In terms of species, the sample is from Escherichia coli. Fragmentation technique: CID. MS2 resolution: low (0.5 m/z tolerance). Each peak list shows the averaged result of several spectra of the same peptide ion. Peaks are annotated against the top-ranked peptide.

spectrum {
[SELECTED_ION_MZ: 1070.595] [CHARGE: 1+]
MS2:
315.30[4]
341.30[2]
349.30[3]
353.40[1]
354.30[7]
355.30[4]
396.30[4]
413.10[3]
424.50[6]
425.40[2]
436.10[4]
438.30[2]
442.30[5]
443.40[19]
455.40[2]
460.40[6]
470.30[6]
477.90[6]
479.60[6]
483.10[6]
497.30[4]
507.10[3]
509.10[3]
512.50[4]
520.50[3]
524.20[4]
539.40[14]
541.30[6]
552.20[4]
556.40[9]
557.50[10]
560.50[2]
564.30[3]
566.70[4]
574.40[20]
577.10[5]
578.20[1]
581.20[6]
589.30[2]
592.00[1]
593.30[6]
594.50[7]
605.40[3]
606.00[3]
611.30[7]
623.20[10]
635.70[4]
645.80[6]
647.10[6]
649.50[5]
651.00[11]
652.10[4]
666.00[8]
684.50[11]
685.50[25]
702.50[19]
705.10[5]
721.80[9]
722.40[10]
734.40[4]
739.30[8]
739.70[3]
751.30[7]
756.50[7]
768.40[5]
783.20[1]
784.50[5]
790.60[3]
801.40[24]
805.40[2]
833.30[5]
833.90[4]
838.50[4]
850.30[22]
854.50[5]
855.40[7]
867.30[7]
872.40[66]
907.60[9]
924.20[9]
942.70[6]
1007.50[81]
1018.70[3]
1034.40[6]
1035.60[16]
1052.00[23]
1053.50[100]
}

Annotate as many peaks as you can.
mz,ion
574.40,y5
702.50,y6 +Q
801.40,y7 +V
872.40,y8 +A
1053.50,prec-17

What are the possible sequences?
VVAVQNQQGK
Assignment confidence: 99%

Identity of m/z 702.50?
m/z 702.50 is identified as y6, representing the last 6 residues (QNQQGK), charge 1+.

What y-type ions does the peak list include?
y5, y6, y7 and y8.